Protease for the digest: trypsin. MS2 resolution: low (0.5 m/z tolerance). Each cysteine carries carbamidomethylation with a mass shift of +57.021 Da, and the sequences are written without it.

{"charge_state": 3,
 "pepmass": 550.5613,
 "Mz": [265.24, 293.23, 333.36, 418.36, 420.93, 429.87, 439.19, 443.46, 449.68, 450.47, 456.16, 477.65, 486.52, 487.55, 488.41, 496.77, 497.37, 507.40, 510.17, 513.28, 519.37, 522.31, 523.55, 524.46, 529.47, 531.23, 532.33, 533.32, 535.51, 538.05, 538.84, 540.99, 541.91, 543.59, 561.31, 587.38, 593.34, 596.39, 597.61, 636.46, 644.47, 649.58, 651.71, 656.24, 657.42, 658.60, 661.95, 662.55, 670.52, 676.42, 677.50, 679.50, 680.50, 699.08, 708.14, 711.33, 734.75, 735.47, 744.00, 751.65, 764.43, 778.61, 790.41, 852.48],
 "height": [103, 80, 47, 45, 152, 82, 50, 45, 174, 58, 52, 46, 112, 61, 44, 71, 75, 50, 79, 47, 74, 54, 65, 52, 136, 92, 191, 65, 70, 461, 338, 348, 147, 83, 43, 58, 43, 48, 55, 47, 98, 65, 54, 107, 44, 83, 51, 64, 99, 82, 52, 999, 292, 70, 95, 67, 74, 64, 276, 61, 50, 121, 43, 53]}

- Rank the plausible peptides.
  YEYHWCDGQTYK - 0.99

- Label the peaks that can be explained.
  m/z 596.39: y5
m/z 711.33: y6
m/z 529.47: y8^2+
m/z 679.50: y10^2+
m/z 744.00: y11^2+
m/z 456.16: b3
m/z 593.34: b4
m/z 265.24: a2
m/z 293.23: b2 or y2-17
m/z 670.52: y10-18^2+ or b10^2+

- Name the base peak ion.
  For m/z 679.50, the assignment is y10^2+: the last 10 residues (YHWCDGQTYK), charge 2+.

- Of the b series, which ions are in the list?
  b3 and b4.

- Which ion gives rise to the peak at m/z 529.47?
  The ion at m/z 529.47 is y8^2+, corresponding to the last 8 residues (WCDGQTYK), charge 2+.